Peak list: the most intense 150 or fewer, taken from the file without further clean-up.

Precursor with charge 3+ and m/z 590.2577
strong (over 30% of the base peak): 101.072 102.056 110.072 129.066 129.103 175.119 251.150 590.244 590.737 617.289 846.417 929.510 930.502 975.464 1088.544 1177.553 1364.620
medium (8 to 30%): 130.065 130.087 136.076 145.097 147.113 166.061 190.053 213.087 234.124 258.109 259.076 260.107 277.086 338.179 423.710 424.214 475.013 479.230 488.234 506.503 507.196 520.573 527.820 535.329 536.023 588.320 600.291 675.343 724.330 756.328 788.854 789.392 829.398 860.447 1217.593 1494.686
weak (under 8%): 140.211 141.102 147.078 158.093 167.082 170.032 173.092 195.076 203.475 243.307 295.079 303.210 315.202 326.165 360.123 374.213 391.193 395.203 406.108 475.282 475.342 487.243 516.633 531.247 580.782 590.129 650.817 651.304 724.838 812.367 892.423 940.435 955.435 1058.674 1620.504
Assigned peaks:
a(2)+ 101.072
y(10)+ 1088.544
imm E 102.056
y(8)+ 846.417
y(1)+ 175.119
b(2)+ 129.066
y(12)+ 1364.620
y(9)+ 975.464
y(9)++ 488.234
y(5)+ 588.320
y(11)+ 1217.593
y(7)+ 789.392
y(11)-H2O++ 600.291
y(6)++ 338.179
y(8)++ 423.710
y(13)-CH4SO++ 724.330
b(3)+ 258.109
y(9)-H2O++ 479.230
y(13)++ 756.328
y(8)-NH3+ 829.398
y(7)++ 395.203
y(1)-NH3+ 158.093
y(2)+ 303.210
Interpretation: GAEM[+15.9949]M[+15.9949]ELEGNSGNNKR
How sure: confident
Alternative assignments: -
Modifications: oxidation on M4 and oxidation on M5 | Chemical formula: C67H113N23O29S2 | Monoisotopic mass: 1767.7516 Da | Share of listed intensity explained: 36% | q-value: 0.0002 | From protein: JAB1/MPN/MOV34 metalloenzyme domain-containing protein (Tb03.30P12.280, Q57ZE3) | Observed mass: 1767.751 Da | Order not fixed by the main ion series: G1-A2, G12-N14

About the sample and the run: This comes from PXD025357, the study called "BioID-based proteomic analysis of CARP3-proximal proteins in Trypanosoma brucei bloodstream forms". organism=Trypanosoma brucei. Conditions of this sample: material: cells; time: bloodstream form. The proteins underwent trypsin digestion. MS used: Q Exactive. Fragment m/z values are singly charged equivalents where a charge could be assigned, and as recorded otherwise.